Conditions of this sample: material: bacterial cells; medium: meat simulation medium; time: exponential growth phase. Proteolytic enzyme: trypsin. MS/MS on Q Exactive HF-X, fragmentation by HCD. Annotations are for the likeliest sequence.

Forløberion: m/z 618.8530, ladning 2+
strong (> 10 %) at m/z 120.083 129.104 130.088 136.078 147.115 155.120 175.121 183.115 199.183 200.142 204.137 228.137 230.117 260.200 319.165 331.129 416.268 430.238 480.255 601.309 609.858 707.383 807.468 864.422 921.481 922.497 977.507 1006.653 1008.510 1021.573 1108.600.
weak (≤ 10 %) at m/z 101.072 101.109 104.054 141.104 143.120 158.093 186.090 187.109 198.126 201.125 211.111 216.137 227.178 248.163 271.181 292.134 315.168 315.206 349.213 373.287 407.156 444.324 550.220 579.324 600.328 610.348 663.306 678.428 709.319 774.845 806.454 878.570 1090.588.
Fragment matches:
- 101.109: a1
- 129.104: y1-H2O
- 130.088: y1-NH3
- 136.078: imm. Y
- 147.115: y1
- 198.126: b2-H2O
- 216.137: b2
- 260.200: y2
- 315.206: b3
- 373.287: y3
- 430.238: b4
- 444.324: y4
- 480.255: b9-H2O^2+
- 610.348: prec-NH3^2+
- 678.428: y6
- 807.468: y7
- 864.422: b8
- 922.497: y8
- 977.507: b9
- 1021.573: y9
- 1090.588: b10
- 1108.600: y10
Peptide matches:
#1 KSVN(+0.98)EAYAILK [99%]
Modifications: deamidation on N4
Chemical formula: C56H93N13O18
Monoisotopic mass: 1235.6762 Da
Error: +12.4 ppm
Intensity explained: 41%
Protein's organism: Leuconostoc gelidum
Measured neutral mass: 1235.691 Da
Stretches of unproven order: A6-Y7